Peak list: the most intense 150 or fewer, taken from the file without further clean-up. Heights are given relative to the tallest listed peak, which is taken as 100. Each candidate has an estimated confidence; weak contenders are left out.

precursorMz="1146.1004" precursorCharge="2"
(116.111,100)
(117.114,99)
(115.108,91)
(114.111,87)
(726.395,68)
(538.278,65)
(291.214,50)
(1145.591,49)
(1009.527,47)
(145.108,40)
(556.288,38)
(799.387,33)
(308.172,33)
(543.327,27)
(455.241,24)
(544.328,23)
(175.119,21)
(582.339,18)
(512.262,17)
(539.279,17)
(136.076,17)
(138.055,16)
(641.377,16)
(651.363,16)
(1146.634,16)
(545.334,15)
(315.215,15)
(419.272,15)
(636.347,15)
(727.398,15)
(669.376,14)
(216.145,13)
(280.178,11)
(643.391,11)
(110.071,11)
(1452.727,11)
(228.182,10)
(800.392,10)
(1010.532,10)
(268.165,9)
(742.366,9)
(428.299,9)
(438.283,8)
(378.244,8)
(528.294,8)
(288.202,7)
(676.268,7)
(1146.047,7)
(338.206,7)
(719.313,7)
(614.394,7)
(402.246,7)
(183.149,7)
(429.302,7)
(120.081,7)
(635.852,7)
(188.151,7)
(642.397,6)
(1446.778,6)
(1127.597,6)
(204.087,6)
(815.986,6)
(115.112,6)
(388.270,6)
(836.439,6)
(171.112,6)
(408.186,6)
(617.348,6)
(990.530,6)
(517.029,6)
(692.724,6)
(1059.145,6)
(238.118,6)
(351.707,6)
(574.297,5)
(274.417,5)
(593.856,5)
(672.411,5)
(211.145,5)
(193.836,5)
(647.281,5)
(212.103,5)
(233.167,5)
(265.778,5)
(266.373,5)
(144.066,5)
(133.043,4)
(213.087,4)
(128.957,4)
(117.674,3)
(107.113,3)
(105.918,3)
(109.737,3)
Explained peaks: 291.214 [y1], 419.272 [y2], 582.339 [y3], 742.366 [y4], 799.387 [y5], 1009.527 [y7], 1452.727 [y12], 308.172 [b1], 455.241 [b2], 556.288 [b3], 669.376 [b4], 726.395 [b5], 402.246 [y2-NH3], 538.278 [b3-H2O], 651.363 [b4-H2O], 280.178 [a1], 528.294 [a3], 641.377 [a4], 171.112 [int(LG)], 183.149 [int(LP-CO)], 211.145 [int(LP)], 268.165 [int(GLP)], 719.313 [int(PLGC[Carbamidomethyl]YQ)], 120.081 [immonium F], 133.043 [immonium C(cam)], 136.076 [immonium Y], 145.108 [tag ion], 114.111 [tag reporter], 115.108 [tag reporter], 115.112 [tag reporter], 116.111 [tag reporter], 117.114 [tag reporter], 539.279 [b3-H2O M+1], 727.398 [b5 M+1], 800.392 [y5 M+1], 1010.532 [y7 M+1]
Putative IDs: {"[iTRAQ4plex]-YFTLGLPTGSTPLGC[Carbamidomethyl]YQK[iTRAQ4plex]": "high, 99%"}
Elemental formula: C100[13C]6H163N23[15N]2O29S
Mass error: -2.1 ppm
Explained intensity: 67%
Bonds covered: 12 of 17
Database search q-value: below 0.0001
Protein: Glucosamine-6-phosphate deaminase 1 (Gnpda1, O88958)
Neutral mass: 2290.186 Da

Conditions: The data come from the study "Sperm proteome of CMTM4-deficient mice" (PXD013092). The biological source of the sample is Mus musculus. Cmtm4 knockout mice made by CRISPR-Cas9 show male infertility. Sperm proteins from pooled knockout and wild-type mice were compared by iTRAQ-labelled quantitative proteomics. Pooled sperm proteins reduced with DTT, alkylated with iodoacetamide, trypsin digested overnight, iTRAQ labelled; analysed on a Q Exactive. Sample conditions: material: sperm; itraq mix: Cmtm4 knockout and wild type. Protease used: trypsin. Which instrument? Q Exactive.